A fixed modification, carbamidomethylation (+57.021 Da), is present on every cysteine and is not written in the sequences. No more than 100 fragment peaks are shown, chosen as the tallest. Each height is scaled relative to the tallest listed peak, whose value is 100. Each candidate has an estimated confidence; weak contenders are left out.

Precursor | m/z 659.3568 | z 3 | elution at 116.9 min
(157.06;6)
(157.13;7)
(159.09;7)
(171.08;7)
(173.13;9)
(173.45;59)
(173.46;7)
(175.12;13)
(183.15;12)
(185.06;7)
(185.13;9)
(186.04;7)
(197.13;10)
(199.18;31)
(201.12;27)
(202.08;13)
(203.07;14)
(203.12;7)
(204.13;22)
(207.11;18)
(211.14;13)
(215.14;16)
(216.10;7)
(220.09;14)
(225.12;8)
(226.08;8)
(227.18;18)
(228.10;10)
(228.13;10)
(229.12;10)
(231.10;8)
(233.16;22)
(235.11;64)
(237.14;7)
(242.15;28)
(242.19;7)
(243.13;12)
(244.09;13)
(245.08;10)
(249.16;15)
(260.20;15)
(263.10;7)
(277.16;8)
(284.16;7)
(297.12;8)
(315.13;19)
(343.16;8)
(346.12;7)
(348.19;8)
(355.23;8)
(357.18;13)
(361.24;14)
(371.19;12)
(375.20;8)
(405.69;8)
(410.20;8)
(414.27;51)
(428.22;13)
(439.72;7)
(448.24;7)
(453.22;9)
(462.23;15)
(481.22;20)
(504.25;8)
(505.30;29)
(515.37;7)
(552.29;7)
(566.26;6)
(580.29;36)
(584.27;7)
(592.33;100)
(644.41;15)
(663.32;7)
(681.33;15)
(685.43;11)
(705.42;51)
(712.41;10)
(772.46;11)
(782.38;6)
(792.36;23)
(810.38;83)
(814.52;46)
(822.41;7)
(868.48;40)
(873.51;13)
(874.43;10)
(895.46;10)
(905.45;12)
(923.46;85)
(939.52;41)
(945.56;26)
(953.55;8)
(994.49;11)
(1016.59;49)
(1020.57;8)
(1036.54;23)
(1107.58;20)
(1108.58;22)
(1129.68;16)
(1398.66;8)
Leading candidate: TGNAHVTEILAYLSGSTLK with an M+1 precursor - fairly high, 90%
Formula: C87H143N23O29
Calculated mass: 1974.0422 Da
Matched intensity: 40%
Cleavages seen: 12 of 18
Observed mass: 1975.049 Da (M+1 peak)
Stretches of unproven order: T1-H5, G15-S16, L18-K19
Peak assignments: 242.19 is y2-H2O, 260.20 is y2, 348.19 is int LAY, 361.24 is y3, 405.69 is b8++, 453.22 is b9-H2O++, 462.23 is b9++, 481.22 is b5, 505.30 is y5, 552.29 is a6, 580.29 is b6, 592.33 is y6, 663.32 is b7-H2O, 681.33 is b7, 705.42 is y7, 782.38 is a8, 792.36 is b8-H2O, 810.38 is b8, 868.48 is y8, 895.46 is a9, 905.45 is b9-H2O, 923.46 is b9, 939.52 is y9, 1036.54 is b10, 1107.58 is b11, 1108.58 is b11 iso1

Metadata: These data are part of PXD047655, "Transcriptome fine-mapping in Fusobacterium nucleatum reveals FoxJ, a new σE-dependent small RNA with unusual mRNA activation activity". The specimen is from Fusobacterium nucleatum subsp. nucleatum ATCC 23726. The sample: strain: ATCC 23726; material: cells; genome: NZ_CP028109.1. Cleavage enzyme: trypsin. The instrument in this experiment was Orbitrap Fusion; ions were fragmented by HCD.